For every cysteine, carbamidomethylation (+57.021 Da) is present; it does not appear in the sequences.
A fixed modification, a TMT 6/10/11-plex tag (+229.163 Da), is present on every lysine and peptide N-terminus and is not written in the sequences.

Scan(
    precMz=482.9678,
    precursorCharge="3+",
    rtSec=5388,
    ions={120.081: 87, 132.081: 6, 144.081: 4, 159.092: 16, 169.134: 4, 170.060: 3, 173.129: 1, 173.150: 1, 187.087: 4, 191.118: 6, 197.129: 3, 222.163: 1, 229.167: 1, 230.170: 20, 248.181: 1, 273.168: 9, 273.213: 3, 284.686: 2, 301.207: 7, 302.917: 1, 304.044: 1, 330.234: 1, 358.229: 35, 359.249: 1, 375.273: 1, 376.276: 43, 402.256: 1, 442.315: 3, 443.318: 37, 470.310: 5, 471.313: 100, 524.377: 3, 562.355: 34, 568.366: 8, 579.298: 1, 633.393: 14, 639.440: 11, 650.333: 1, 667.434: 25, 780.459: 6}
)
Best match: AGIPVFAWK
Confidence in the match: secure, 99%
Other contenders: none in contention
Modified residues: only the fixed ones
Chemical formula: C66[13C]8H113N13[15N]2O14
Calculated mass: 1445.8801 Da
Bonds covered: 8 of 8
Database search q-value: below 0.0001
Observed mass: 1445.882 Da
Order not fixed by the main ion series: none
Ion assignments: 120.08: imm. F, 159.09: imm. W, 169.13: int(PV-CO), 197.13: int(PV), 230.17: cleaved tag, 273.17: y2-NH3 2+, 273.21: a1, 301.21: b1, 330.23: a2, 358.23: b2, 359.25: y1-NH3, 376.28: y1, 443.32: a3, 471.31: b3, 562.36: y2, 568.37: b4, 633.39: y3, 639.44: a5, 667.43: b5, 780.46: y4

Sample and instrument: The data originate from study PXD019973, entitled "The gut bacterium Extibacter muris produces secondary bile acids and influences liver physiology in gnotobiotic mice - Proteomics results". Derived from Mus musculus. Sample conditions: material: liver. The proteins had been digested by trypsin. Instrument for these spectra: Q Exactive HF.